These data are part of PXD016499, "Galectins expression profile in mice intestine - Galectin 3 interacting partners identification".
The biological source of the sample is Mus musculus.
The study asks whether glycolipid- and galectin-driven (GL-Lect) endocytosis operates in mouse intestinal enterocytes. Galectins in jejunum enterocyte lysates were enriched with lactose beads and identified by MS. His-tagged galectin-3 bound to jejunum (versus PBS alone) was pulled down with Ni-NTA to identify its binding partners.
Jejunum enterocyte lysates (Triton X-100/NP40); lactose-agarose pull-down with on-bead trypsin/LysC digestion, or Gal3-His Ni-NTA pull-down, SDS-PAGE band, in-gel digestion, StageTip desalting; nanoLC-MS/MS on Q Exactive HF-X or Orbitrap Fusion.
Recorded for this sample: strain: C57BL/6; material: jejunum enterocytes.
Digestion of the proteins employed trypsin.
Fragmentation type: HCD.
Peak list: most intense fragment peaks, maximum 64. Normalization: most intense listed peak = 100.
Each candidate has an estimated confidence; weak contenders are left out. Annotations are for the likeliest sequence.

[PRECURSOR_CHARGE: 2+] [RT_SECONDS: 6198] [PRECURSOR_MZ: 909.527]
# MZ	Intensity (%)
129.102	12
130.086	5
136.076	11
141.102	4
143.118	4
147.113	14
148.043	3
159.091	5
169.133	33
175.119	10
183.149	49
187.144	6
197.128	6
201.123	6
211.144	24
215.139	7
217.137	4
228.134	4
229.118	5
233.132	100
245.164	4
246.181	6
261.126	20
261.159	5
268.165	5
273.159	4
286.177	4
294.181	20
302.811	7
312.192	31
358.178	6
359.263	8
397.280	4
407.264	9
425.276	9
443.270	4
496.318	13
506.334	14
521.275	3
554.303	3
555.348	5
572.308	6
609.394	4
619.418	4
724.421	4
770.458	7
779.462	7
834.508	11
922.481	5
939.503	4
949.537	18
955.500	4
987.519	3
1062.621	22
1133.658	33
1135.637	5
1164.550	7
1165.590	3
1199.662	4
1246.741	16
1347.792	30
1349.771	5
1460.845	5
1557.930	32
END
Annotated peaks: {"147.11": "y1+ +K", "246.18": "y2+ +V", "359.26": "y3+ +L", "506.33": "y4+ +F", "619.42": "y5+ +L", "834.51": "y7+ +NT", "949.54": "y8+ +D", "1062.62": "y9+ +L", "1133.66": "y10+ +A", "1246.74": "y11+ +L", "1347.79": "y12+ +T", "1557.93": "y14+ +PI", "779.46": "y14++", "261.13": "b2+ +M[+15.9949]I", "358.18": "b3+ +P", "572.31": "b5+ +IT", "129.10": "y1-H2O+", "130.09": "y1-NH3+", "770.46": "y14-H2O++", "197.13": "b2-CH4SO+", "294.18": "b3-CH4SO+", "407.26": "b4-CH4SO+", "554.30": "b5-H2O+", "1135.64": "b11-CH4SO+", "233.13": "a2+", "183.15": "internal-IP-CO", "187.14": "internal-IT-CO", "201.12": "internal-LD-CO", "211.14": "internal-IP", "215.14": "internal-IT", "229.12": "internal-LD", "261.16": "internal-LF", "268.17": "internal-TLA-H2O", "286.18": "internal-TLA", "312.19": "internal-PIT", "425.28": "internal-IPIT", "609.39": "internal-PITLAL"}
Plausible peptides:
  M[+15.9949]IPITLALDNTLFLVK [99%]
Chemical formula: C85H144N18O23S
Calculated monoisotopic mass: 1817.0372 Da
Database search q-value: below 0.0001
Protein match: Aminopeptidase N (Anpep, P97449)
Measured neutral mass: 1817.039 Da
Residues the ladder does not order: M1-I2, N10-T11